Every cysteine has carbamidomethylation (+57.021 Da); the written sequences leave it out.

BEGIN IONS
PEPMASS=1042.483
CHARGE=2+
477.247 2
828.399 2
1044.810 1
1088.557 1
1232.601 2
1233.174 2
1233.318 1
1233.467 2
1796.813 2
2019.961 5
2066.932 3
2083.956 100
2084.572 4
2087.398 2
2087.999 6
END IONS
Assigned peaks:
  477.247 y4
  828.399 y7
  1088.557 y9
  1796.813 y15
  2083.956 parent
Assignment: SSLTCNSM(+15.99)VLFDHVGCLK, uncertain
Measured neutral mass: 2082.951 Da

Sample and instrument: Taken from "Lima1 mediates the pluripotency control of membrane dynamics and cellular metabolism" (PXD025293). This sample is of Mus musculus origin. Recorded for this sample: treatment: proximity-dependent biotinylation of Lima1 interactors; extract: anti-biotin antibody enrichment of biotinylated peptides. Peptides were generated by digestion with trypsin. What were the spectra measured on? timsTOF Pro. Processing: isotope clusters collapsed and converted to charge 1; other peaks left as measured.